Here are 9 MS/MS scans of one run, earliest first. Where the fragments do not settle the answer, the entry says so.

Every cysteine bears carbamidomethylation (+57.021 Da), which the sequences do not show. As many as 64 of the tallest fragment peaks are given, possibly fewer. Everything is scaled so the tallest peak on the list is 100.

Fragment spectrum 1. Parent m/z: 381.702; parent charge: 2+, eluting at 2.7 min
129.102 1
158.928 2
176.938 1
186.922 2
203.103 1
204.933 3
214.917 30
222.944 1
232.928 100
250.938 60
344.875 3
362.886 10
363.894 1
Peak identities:
129.10  y1-H2O
203.10  a2
Match: TEGAEKK
Estimated probability: 60%
Next best: none in contention

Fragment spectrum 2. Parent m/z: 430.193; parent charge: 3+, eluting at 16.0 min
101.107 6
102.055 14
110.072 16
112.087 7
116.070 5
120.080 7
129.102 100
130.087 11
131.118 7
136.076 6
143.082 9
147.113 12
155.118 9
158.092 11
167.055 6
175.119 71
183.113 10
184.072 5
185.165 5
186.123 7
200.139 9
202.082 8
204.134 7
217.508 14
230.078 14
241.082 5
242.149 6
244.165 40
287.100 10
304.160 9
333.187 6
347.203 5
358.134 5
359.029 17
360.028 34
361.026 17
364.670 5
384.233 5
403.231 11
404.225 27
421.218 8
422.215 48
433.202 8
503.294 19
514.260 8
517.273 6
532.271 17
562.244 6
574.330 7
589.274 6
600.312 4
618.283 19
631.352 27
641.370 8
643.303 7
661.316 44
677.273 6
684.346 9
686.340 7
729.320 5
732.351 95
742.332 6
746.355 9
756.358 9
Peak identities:
175.12  y1
304.16  y2
433.20  y3
562.24  y4
677.27  y5
186.12  b2
158.09  y1-NH3
120.08  b3-H2O++
101.11  immonium K
102.06  immonium E
112.09  immonium R-NH3
Match: GKAPEEDEEER
Estimated probability: 90%
Next best: none in contention
PTMs: none
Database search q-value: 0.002
Likely also present: NDGAVAGTR (2+, m/z 430.72): b2 230.08, b3 287.10, y3 333.19, b4 358.13, y4 404.23, y5 503.29, y6 574.33, y7 631.35

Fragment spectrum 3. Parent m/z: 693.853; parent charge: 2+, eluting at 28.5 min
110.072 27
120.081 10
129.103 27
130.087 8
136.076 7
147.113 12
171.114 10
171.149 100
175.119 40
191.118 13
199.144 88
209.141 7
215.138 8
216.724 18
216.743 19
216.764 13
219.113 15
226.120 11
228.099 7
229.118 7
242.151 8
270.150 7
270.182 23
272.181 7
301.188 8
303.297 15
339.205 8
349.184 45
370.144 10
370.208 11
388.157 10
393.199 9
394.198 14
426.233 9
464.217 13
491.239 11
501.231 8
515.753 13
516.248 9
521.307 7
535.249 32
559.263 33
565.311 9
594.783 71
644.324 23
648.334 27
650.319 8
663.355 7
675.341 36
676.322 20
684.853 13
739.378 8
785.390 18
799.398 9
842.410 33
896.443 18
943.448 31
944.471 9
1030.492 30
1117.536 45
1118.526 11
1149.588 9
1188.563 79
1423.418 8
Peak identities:
175.12  y1
349.18  y3
464.22  y4
535.25  y5
648.33  y6
785.39  y7
393.20  y7++
842.41  y8
943.45  y9
1030.49  y10
515.75  y10++
1117.54  y11
559.26  y11++
1188.56  y12
594.78  y12++
644.32  y13++
199.14  b2
270.18  b3
739.38  b8
339.21  b4-H2O
426.23  b5-H2O
171.15  a2
684.85  prec-H2O++
171.11  internal-VA
110.07  immonium H
Match: VVASSTGHLADSSR
Estimated probability: 99%
Next best: none in contention
PTMs: none
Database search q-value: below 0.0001

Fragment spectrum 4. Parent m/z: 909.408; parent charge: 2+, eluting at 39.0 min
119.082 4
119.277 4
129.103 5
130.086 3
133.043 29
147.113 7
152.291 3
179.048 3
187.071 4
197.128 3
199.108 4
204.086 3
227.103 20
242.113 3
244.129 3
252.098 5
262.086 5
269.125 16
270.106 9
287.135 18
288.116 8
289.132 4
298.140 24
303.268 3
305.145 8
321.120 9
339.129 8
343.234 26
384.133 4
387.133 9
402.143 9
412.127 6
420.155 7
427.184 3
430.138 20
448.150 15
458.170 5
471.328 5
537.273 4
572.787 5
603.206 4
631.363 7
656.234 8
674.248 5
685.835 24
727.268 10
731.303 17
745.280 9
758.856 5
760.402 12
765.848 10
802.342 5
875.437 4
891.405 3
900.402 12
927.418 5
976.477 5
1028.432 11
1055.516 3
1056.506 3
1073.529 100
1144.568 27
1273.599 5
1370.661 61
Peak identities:
147.11  y1
343.23  y3
471.33  y4
631.36  y5
760.40  y6
875.44  y7
976.48  y8
1073.53  y9
537.27  y9++
1144.57  y10
572.79  y10++
1273.60  y11
1370.66  y12
685.84  y12++
765.85  y13++
187.07  b2
288.12  b3
448.15  b4
674.25  b6
745.28  b7
129.10  y1-H2O
130.09  y1-NH3
1055.52  y9-H2O
1056.51  y9-NH3
270.11  b3-H2O
430.14  b4-H2O
656.23  b6-H2O
727.27  b7-H2O
420.16  a4
900.40  prec-H2O++
197.13  internal-PV
199.11  internal-PT
227.10  internal-PE
262.09  internal-TC
289.13  internal-CK
298.14  internal-PEA
387.13  internal-CPE
458.17  internal-CPEA
603.21  internal-PTDEC
731.30  internal-PTDECK
133.04  immonium C(cam)
Match: EGTCPEAPTDECKPVK
Estimated probability: 99%
Next best: none in contention
PTMs: only the fixed ones
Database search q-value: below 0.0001

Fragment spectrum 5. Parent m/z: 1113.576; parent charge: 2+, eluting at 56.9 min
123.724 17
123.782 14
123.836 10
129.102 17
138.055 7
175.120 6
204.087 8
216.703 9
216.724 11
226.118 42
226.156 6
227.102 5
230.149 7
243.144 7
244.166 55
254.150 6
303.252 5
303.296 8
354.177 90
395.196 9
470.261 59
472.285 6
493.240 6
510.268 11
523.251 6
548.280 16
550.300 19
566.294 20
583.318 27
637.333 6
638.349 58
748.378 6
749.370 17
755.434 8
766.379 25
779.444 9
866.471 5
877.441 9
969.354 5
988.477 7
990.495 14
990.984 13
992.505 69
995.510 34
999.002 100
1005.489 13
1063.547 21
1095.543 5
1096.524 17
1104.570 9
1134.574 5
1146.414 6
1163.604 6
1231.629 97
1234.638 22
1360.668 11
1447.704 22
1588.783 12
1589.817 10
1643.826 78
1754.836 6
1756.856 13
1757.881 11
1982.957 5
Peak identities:
244.17  y2
470.26  y4
638.35  y6
992.51  y9
1063.55  y10
1134.57  y11
1231.63  y12
1360.67  y13
1447.70  y14
1643.83  y16
999.00  y19++
230.15  b2
583.32  b5
779.44  b7
866.47  b8
995.51  b9
1163.60  b11
1234.64  b12
1588.78  b15
1982.96  b19
129.10  y1-H2O
226.16  y2-H2O
877.44  y8-H2O
1754.84  y17-NH3
990.50  y19-NH3++
566.29  b5-NH3
1104.57  prec-H2O++
226.12  internal-PQ
227.10  internal-EP
354.18  internal-PQQ
523.25  internal-PEQPA
550.30  internal-PQQPV
637.33  internal-PQQPVS
Match: TKPQQPVSEPAAPEQPAPEPK
Estimated probability: 99%
Next best: none in contention
PTMs: none
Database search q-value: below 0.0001

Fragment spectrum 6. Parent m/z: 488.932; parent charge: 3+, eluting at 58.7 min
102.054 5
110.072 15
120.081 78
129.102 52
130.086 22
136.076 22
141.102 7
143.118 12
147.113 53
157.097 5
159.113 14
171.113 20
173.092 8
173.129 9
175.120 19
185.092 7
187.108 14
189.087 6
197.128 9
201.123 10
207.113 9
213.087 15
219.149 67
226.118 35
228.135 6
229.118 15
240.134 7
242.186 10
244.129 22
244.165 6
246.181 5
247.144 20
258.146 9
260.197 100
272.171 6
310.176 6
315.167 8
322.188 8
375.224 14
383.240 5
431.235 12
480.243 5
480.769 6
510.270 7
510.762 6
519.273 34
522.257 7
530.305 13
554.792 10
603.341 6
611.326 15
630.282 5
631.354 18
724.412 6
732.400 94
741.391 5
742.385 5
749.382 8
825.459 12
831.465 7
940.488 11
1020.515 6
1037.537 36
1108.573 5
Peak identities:
147.11  y1
246.18  y2
383.24  y3
611.33  y5
724.41  y6
825.46  y7
940.49  y8
1037.54  y9
519.27  y9++
1108.57  y10
554.79  y10++
171.11  b2
258.15  b3
129.10  y1-H2O
130.09  y1-NH3
1020.52  y9-NH3
510.27  y9-H2O++
510.76  y9-NH3++
240.13  b3-H2O
143.12  a2
226.12  internal-GSV-H2O
244.13  internal-GSV
315.17  internal-GSVA
110.07  immonium H
Match: IGSVAPDTINNHVK
Estimated probability: 99%
Next best: none in contention
PTMs: none
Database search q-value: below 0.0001

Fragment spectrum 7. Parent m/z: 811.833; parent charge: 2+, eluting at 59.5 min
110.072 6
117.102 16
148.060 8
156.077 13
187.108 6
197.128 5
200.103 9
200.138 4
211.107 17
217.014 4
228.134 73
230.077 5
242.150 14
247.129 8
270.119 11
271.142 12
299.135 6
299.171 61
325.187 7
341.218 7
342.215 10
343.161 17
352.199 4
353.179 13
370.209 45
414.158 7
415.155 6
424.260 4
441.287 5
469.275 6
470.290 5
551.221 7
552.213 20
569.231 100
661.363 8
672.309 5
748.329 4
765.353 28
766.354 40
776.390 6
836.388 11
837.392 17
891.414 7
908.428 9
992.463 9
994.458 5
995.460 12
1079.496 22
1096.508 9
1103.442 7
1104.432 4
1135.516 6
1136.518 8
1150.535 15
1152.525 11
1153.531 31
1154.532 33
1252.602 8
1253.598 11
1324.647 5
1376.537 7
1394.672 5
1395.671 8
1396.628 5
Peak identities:
148.06  y1
247.13  y2
672.31  b6
1103.44  b10
1376.54  b13
110.07  immonium H
Match: GSNYHLSDNDASDVE
Estimated probability: 90%
Next best: none in contention
PTMs: none
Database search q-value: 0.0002
Likely also present: VQAAVGTSAAPVPSDNH (2+, m/z 810.91): y1 156.08, b2 228.13, y2 270.12, b3 299.17, b4 370.21, b5 469.28, y5 569.23, y7 765.35, y8 836.39, y10 994.46, y12 1152.53

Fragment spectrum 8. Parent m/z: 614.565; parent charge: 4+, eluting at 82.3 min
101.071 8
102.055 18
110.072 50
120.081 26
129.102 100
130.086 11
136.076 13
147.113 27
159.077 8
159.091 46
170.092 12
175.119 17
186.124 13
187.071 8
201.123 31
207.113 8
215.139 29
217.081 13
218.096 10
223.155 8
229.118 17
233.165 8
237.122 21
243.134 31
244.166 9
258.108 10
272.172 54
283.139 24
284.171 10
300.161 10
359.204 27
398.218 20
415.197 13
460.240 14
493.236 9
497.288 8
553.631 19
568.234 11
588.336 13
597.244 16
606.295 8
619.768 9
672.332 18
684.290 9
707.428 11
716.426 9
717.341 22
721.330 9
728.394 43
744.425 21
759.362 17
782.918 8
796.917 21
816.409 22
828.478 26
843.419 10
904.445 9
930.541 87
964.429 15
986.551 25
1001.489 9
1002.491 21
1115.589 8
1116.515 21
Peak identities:
147.11  y1
284.17  y2
707.43  y6
398.22  b3
497.29  b4
129.10  y1-H2O
130.09  y1-NH3
233.17  a2
102.06  immonium E
110.07  immonium H
120.08  immonium F
Match: LFHVSEDPSDLNEKHPNLVHK
Estimated probability: 90%
Next best: none in contention
PTMs: none
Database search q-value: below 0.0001

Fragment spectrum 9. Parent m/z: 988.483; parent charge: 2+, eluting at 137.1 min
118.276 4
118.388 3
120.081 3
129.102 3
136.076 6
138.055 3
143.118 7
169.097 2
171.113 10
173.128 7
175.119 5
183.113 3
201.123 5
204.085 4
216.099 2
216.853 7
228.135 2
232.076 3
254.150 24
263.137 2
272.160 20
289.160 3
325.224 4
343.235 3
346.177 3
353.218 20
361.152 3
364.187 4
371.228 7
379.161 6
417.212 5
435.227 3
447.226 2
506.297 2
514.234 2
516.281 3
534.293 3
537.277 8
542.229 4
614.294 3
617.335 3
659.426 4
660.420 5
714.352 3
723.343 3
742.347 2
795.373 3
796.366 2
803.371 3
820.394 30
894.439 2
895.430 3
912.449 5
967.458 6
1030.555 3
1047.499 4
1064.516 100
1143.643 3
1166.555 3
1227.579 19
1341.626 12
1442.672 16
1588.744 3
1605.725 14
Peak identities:
175.12  y1
289.16  y2
537.28  y4
723.34  y6
820.39  y7
967.46  y8
1064.52  y9
1227.58  y10
614.29  y10++
1341.63  y11
1442.67  y12
1605.73  y13
803.37  y13++
171.11  b2
272.16  b3
371.23  b4
534.29  b5
912.45  b8
1047.50  y9-NH3
254.15  b3-H2O
353.22  b4-H2O
516.28  b5-H2O
617.34  b6-H2O
894.44  b8-H2O
143.12  a2
343.24  a4
506.30  a5
173.13  internal-VT-CO
183.11  internal-VT-H2O
201.12  internal-VT
216.10  internal-TN
263.14  internal-VY
346.18  internal-TVY-H2O
361.15  internal-YTN-H2O
364.19  internal-TVY
379.16  internal-YTN
120.08  immonium F
136.08  immonium Y
Match: AVTVYTNYPFPGETFNR
Estimated probability: 99%
Next best: none in contention
PTMs: none
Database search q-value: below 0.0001

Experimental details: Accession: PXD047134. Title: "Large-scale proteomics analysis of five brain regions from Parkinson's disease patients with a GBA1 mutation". The analysed material came from Homo sapiens. Non-targeted proteomics of post-mortem brain tissue from Parkinson's disease patients with a GBA1 mutation, idiopathic Parkinson's disease patients and matched controls. The study asks how protein levels and pathways differ between these groups across five brain regions. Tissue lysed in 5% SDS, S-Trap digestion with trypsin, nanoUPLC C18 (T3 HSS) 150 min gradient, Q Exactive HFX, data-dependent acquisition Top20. Proteins were proteolysed with trypsin. Fragmentation used: HCD.